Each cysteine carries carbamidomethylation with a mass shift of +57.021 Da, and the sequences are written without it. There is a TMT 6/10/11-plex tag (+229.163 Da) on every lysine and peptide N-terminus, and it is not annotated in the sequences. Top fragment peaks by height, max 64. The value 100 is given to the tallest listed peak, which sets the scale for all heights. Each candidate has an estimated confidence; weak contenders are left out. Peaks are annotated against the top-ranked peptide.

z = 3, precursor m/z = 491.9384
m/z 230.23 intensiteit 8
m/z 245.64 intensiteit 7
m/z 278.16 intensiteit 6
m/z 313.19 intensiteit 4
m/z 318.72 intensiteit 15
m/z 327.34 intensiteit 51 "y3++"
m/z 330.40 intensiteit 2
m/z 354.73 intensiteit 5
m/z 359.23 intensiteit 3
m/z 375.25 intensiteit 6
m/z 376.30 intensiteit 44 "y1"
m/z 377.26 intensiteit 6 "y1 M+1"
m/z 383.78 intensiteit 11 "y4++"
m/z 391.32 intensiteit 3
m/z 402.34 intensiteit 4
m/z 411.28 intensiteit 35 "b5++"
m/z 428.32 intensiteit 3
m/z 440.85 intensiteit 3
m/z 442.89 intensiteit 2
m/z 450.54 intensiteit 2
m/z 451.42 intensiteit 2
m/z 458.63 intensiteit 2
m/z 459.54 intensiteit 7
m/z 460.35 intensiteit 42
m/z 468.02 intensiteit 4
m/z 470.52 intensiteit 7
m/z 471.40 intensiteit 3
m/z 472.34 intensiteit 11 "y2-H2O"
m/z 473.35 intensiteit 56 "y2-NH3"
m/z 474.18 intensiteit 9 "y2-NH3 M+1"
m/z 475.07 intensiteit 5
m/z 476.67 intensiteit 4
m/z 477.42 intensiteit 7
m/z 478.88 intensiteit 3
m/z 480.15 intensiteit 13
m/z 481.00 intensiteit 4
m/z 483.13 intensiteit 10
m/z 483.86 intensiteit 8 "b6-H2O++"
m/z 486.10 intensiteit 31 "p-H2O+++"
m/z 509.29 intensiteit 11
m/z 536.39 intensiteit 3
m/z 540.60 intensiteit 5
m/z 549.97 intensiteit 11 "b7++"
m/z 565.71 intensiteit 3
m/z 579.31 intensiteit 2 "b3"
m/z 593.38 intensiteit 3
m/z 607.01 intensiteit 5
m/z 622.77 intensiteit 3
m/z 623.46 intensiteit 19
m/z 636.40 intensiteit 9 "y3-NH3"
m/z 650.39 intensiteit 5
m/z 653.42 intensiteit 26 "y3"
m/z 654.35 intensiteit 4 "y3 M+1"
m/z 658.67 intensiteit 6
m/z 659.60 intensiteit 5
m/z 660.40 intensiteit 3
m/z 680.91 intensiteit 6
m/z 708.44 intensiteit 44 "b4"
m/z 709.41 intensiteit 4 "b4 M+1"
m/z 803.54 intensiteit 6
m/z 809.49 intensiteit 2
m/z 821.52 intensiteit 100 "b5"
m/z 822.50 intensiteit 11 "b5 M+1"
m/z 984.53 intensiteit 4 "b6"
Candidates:
- ADYELYNK (high, 98%)
Modifications: only the fixed ones; Molecular formula: C62[13C]8H106N12[15N]2O20; Theoretical neutral mass: 1472.7917 Da; Mass error: +1.1 ppm; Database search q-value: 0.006; From protein: Ubiquitin carboxyl-terminal hydrolase 1 (USP1, O94782); Taxon: Homo sapiens; Measured neutral mass: 1472.793 Da; Residues whose order the peaks leave open: A1-Y3

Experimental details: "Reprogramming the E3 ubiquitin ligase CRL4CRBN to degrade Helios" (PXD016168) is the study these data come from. Sample species: Homo sapiens. Recorded for this sample: run type: fraction series; strain: Jurkat; material: cells; health: T-cell acute lymphoblastic leukemia cell line; time: 4 hours; tmt channels: vehicle (DMSO) x3, ALV1 1 µM, ALV2 1 µM; fraction: 21. For digestion, trypsin was used. Acquired on Orbitrap Fusion Lumos with CID. Fragments were measured at unit resolution, so match them within 0.5 m/z.